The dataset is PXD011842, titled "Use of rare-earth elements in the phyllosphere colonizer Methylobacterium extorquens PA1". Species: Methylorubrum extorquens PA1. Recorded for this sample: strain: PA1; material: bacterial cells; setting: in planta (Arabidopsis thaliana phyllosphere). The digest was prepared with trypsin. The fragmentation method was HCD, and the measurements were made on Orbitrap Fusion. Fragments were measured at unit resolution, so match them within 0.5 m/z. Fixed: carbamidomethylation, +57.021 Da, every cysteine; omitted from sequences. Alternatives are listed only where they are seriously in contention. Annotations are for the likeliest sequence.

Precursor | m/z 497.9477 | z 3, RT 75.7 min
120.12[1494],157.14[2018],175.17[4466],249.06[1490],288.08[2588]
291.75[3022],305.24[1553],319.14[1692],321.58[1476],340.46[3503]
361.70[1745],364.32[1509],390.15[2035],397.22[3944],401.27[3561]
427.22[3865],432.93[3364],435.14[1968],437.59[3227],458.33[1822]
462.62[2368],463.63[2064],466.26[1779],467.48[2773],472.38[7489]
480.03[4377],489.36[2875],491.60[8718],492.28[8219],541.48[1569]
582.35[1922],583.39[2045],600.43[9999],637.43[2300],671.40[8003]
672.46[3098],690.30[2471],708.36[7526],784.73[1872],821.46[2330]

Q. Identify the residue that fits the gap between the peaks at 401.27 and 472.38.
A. The residue mass of alanine (A) is 71.04, which matches the gap of 71.11.

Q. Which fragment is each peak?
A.
  175.17 y1+
  401.27 y3+
  472.38 y4+
  600.43 y5+
  671.40 y6+
  427.22 b4+
  637.43 b6+
  319.14 b6++
  708.36 b7+
  821.46 b8+
  157.14 y1-H2O+
  582.35 y5-H2O+
  583.39 y5-NH3+
  492.28 p-H2O+++
  672.46 y6+ iso1

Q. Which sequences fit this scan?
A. SDHSPLALAQALIR
Estimated probability: 0.99

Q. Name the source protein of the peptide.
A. Succinyl-diaminopimelate desuccinylase (dapE, A9W376), residues 2 to 15.